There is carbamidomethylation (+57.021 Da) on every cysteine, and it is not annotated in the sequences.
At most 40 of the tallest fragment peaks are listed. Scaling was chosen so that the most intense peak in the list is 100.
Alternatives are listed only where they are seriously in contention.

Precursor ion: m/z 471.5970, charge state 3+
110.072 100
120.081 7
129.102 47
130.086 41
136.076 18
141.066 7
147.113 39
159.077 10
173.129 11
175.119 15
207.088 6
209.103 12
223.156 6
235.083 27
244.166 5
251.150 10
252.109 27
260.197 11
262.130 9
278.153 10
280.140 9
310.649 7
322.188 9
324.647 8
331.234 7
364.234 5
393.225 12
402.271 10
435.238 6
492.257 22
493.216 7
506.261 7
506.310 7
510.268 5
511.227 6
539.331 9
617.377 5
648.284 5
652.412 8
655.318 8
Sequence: NHSATHLLHAALK
Probability correct: 99%
Error: +0.5 ppm
Intensity explained: 76%
Cleavages seen: 9 of 12
Protein: Alanine--tRNA ligase (alaS, P67010)
Protein positions: 564-576
Species: Staphylococcus aureus
Fragment annotation: 110.072 -> imm. H | 129.102 -> y1-H2O+ | 130.086 -> y1-NH3+ | 141.066 -> SA-H2O internal | 147.113 -> y1+ | 159.077 -> SA internal | 209.103 -> HA internal | 223.156 -> HL-CO internal | 235.083 -> b2-NH3+ | 251.150 -> HL internal | 252.109 -> b2+ | 260.197 -> y2+ | 280.140 -> HAA internal | 322.188 -> LHA internal | 324.647 -> b6++ | 331.234 -> y3+ | 364.234 -> HLL internal | 393.225 -> LHAA internal | 402.271 -> y4+ | 493.216 -> b5-H2O+ | 506.261 -> b9++ | 511.227 -> b5+ | 539.331 -> y5+ | 648.284 -> b6+ | 652.412 -> y6+

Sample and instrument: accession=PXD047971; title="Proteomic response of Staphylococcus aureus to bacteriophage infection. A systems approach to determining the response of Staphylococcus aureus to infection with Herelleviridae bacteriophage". Sample source (organism): Staphylococcus aureus. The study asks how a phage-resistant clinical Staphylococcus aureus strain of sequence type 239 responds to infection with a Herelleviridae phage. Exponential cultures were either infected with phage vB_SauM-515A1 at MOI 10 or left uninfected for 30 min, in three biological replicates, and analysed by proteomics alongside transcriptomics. Sample conditions: strain: SA191REV (sequence type 239); material: cells; medium: LB. Cleavage enzyme: trypsin. Acquisition was done on Q Exactive HF.